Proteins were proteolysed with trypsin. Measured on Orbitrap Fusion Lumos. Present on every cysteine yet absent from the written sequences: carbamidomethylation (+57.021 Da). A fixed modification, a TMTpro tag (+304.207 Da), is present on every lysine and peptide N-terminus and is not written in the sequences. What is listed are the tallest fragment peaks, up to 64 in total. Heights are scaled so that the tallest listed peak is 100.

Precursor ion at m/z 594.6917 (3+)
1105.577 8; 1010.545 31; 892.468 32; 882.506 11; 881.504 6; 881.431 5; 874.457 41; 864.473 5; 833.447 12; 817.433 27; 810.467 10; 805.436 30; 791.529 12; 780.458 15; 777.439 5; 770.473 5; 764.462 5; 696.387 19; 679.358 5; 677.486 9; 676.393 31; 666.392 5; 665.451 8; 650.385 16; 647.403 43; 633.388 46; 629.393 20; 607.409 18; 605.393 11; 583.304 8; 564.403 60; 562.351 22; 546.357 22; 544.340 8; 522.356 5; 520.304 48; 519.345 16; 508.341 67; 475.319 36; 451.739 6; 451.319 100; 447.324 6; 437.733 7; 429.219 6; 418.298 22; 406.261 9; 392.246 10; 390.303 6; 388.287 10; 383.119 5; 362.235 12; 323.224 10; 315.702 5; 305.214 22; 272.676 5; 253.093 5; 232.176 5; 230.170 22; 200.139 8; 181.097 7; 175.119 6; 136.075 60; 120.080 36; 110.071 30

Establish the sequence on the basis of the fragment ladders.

Precursor at m/z 594.6917 and 3+, hence neutral mass 1781.053 Da.

Stepping through the y ions from the C-terminus, beginning from water plus a proton (19.018):
y1 451.319: +432.301 = K(+304.21)
y2 564.403: +113.084 = L/I
y3 677.486: +113.083 = L/I
y4 791.529: +114.043 = N
The whole peptide (MH+) lies 990.53 above the last y ion, matching a gap, not read here

b series, N-terminal end first, starting from the mass of a proton (1.007):
b1 362.235: +361.228 = G with the terminal +304.21
b2 475.319: +113.084 = L/I
b3 562.351: +87.032 = S
b4 676.393: +114.042 = N
b5 805.436: +129.043 = E
b6 892.468: +87.032 = S
b8 1105.577: +213.109 = a mass that would fit G + R, or N + V
End of the b ladder to MH+ - H2O: 658.47 = a gap, not read here

Joining the ladders at b 892.468 and y 791.529: 99.07 = V

The assignment is GLSNESVNLLK, and calculation gives its mass as 1781.054 Da. The ladders do not distinguish L from I.

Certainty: 99%
What each peak is:
305.214 cleaved tag
362.235 b1
447.324 a2
451.319 y1
475.319 b2
544.340 b3-H2O
562.351 b3
564.403 y2
676.393 b4
677.486 y3
777.439 a5
791.529 y4
805.436 b5
864.473 a6
874.457 b6-H2O
892.468 b6
1105.577 b8
Looks chimeric with: IQTYAEYVGK/3 at m/z 594.01, with y2 508.341, b2 546.357, y3 607.409, b3 647.403, y4 770.473, b4 810.467, b5 881.504, b6 1010.545